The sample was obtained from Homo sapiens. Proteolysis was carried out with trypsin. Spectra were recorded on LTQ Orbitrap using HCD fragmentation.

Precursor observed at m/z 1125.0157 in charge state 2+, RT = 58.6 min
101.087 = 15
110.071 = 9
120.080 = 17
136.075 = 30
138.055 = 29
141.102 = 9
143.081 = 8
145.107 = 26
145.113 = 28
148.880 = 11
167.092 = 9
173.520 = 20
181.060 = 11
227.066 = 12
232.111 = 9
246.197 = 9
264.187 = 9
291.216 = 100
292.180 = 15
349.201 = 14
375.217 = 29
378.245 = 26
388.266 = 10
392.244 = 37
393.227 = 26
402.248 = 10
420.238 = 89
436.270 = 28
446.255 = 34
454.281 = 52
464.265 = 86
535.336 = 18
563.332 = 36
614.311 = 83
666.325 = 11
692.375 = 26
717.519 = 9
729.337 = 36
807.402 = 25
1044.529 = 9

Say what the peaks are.
291.22 y1; 454.28 y2; 614.31 y3; 729.34 y4; 292.18 b1; 393.23 b2; 464.27 b3; 563.33 b4; 692.38 b5; 807.40 b6; 375.22 b2-H2O; 446.26 b3-H2O; 264.19 a1; 436.27 a3; 535.34 a4; 120.08 immonium F; 136.08 immonium Y

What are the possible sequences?
[iTRAQ4plex]-FTAVEDQYYC[Carbamidomethyl]VDC[Carbamidomethyl]YK[iTRAQ4plex]
Posterior probability: 0.99
Next best: none in contention

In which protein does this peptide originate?
Four and a half LIM domains protein 1 (FHL1, Q13642), residues 200 to 214.

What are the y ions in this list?
y1, y2, y3 and y4.